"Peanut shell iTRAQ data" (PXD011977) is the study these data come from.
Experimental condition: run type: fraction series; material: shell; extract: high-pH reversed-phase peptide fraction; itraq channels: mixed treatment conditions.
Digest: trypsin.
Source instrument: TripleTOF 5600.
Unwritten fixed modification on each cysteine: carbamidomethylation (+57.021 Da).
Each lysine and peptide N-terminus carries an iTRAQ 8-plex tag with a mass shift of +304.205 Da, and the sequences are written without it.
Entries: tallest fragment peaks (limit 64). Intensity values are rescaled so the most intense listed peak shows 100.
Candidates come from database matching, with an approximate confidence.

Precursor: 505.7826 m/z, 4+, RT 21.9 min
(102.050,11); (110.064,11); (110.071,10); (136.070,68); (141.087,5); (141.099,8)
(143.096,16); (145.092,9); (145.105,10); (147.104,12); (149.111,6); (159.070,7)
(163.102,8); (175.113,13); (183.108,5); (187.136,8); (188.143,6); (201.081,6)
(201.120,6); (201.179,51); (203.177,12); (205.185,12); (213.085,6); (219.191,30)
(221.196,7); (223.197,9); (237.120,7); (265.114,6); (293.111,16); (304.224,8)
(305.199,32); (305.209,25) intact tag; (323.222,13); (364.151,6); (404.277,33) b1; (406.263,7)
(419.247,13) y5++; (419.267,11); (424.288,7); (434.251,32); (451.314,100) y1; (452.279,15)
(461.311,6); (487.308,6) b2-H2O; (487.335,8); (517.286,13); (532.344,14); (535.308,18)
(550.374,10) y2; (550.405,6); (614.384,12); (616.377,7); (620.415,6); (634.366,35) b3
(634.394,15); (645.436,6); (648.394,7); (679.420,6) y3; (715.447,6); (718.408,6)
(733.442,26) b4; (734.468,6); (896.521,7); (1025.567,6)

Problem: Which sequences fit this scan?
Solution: VTEVYEASSAEVK
How sure: secure, 99%